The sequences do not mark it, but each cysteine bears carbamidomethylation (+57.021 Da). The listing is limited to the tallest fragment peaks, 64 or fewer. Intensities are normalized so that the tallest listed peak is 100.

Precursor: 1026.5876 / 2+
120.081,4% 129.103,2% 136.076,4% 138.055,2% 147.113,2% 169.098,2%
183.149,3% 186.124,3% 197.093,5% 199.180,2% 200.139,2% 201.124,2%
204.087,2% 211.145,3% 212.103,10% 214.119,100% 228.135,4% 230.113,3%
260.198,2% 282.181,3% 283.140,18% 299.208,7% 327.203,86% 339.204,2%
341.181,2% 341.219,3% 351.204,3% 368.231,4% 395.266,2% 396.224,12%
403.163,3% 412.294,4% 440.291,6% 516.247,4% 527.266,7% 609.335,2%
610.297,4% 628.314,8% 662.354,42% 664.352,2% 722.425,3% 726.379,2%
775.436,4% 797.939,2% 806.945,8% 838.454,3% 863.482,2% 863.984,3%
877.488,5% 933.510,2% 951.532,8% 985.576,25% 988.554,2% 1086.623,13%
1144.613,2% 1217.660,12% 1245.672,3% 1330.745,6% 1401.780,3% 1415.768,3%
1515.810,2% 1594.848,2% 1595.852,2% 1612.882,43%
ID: VNIIPNALMTPLIPSSMIK 99%
Modifications: none | Elemental formula: C93H162N22O25S2 | Monoisotopic mass: 2051.1523 Da | Cleavages seen: 13 of 18 | Protein: Nuclear factor of activated T-cells 5 (NFAT5, O94916) | Species: Homo sapiens | Order taken from the database: V1-N2, P11-L12, P14-M17
Fragment ions:
120.081,4% [unassigned] 129.103,2% [y1-H2O] 136.076,4% [unassigned] 138.055,2% [unassigned] 147.113,2% [y1] 169.098,2% [unassigned]
183.149,3% [internal-IP-CO] 186.124,3% [a2] 197.093,5% [b2-NH3] 199.180,2% [unassigned] 200.139,2% [internal-NI-CO] 201.124,2% [unassigned]
204.087,2% [unassigned] 211.145,3% [internal-IP] 212.103,10% [internal-PN] 214.119,100% [b2] 228.135,4% [internal-NI] 230.113,3% [unassigned]
260.198,2% [y2] 282.181,3% [unassigned] 283.140,18% [internal-PNA] 299.208,7% [a3] 327.203,86% [b3] 339.204,2% [unassigned]
341.181,2% [unassigned] 341.219,3% [internal-NII] 351.204,3% [unassigned] 368.231,4% [unassigned] 395.266,2% [unassigned] 396.224,12% [internal-IPNA]
403.163,3% [internal-PSSM] 412.294,4% [a4] 440.291,6% [b4] 516.247,4% [internal-PSSMI] 527.266,7% [internal-PNALM] 609.335,2% [y11²⁺]
610.297,4% [unassigned] 628.314,8% [internal-PNALMT] 662.354,42% [y6] 664.352,2% [unassigned] 722.425,3% [b7] 726.379,2% [unassigned]
775.436,4% [y7] 797.939,2% [y15-H2O²⁺] 806.945,8% [y15²⁺] 838.454,3% [unassigned] 863.482,2% [y16²⁺] 863.984,3% [y16²⁺ isotope]
877.488,5% [unassigned] 933.510,2% [unassigned] 951.532,8% [unassigned] 985.576,25% [y9] 988.554,2% [unassigned] 1086.623,13% [y10]
1144.613,2% [unassigned] 1217.660,12% [y11] 1245.672,3% [unassigned] 1330.745,6% [y12] 1401.780,3% [y13] 1415.768,3% [unassigned]
1515.810,2% [y14] 1594.848,2% [unassigned] 1595.852,2% [y15-NH3] 1612.882,43% [y15]

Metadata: Sample: Homo sapiens. Sample details: material: cell line; strain: TOV112D. The peptides result from digestion with trypsin. MS2 fragmentation method: HCD.